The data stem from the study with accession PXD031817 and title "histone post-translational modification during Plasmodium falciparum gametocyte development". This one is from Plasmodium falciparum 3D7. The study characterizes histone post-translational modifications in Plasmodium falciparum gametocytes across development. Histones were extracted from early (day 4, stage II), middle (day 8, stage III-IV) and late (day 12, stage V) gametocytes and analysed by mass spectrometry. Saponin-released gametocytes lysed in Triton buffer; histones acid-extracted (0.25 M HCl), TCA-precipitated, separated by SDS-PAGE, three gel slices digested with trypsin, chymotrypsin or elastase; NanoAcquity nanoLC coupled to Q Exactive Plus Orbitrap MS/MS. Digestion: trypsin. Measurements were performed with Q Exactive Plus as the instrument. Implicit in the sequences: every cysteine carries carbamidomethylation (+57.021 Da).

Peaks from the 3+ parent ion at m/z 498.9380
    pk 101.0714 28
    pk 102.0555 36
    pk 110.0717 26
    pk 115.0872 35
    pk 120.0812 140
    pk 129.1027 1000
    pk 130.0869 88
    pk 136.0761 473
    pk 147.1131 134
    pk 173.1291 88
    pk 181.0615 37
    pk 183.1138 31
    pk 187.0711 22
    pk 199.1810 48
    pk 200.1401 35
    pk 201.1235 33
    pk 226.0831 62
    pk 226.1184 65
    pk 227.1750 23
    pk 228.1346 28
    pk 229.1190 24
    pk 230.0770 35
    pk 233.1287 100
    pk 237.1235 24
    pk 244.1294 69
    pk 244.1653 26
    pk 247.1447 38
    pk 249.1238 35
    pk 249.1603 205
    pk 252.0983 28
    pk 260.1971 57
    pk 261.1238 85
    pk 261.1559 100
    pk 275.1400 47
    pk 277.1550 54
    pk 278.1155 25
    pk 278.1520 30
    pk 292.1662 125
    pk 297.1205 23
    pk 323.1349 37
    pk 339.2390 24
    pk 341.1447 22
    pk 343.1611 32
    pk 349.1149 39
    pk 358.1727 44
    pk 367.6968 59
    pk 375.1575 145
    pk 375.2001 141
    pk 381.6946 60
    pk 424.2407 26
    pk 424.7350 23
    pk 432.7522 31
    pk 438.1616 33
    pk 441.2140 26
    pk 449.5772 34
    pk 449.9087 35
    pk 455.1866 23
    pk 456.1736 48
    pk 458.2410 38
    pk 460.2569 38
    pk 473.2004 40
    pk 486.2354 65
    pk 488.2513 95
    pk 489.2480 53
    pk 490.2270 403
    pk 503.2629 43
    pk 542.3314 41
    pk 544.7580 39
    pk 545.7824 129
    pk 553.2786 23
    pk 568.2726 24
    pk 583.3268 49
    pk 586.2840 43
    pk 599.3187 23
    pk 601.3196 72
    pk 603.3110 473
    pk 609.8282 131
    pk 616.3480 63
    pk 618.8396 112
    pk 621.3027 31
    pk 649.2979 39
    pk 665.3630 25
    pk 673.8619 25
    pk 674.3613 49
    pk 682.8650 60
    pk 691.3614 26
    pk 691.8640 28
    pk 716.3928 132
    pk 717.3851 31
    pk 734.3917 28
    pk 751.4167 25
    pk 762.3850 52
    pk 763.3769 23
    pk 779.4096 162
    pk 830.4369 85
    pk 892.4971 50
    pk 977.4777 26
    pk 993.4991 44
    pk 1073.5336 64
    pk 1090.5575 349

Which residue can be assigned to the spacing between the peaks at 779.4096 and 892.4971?
The step is 113.0875; leucine or isoleucine (L/I) has residue mass 113.0841 and matches it.

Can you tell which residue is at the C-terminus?
Lysine, written K.

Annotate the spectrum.
| m/z | ion |
|---|---|
| 147.11 | y1 +K |
| 261.16 | y2 +N |
| 375.20 | y3 +N |
| 490.23 | y4 +D |
| 603.31 | y5 +I |
| 716.39 | y6 +I |
| 830.44 | y7 +N |
| 993.50 | y8 +Y |
| 1090.56 | y9 +P |
| 545.78 | y9²⁺ |
| 609.83 | y10²⁺ +K |
| 691.36 | y11²⁺ +Y |
| 277.16 | b2 +IY |
| 665.36 | b5 +KPY |
| 779.41 | b6 +N |
| 892.50 | b7 +I |
| 129.10 | y1-H2O |
| 130.09 | y1-NH3 |
| 244.13 | y2-NH3 |
| 358.17 | y3-NH3 |
| 473.20 | y4-NH3 |
| 586.28 | y5-NH3 |
| 488.25 | y8-H2O²⁺ |
| 1073.53 | y9-NH3 |
| 601.32 | y10-NH3²⁺ |
| 762.39 | b6-NH3 |
| 381.69 | b6-NH3²⁺ |
| 249.16 | a2 |
| 751.42 | a6 |
| 199.18 | internal-II-CO |
| 200.14 | internal-NI-CO |
| 201.12 | internal-ID-CO |
| 227.18 | internal-II |
| 228.13 | internal-NI |
| 229.12 | internal-ID |
| 230.08 | internal-DN |
| 233.13 | internal-PY-CO |
| 261.12 | internal-PY |
| 278.12 | internal-YN |
| 292.17 | internal-YK |
| 343.16 | internal-IDN |
| 503.26 | internal-KPYN |
| 136.08 | imm Y |
| 691.86 | y11²⁺ M+1 |

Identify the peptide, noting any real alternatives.
#1 IYKPYNIIDNNK | confident, 99%

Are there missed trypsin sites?
It has none.

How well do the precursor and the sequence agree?
Calculated m/z: 498.9366; error: +2.9 ppm.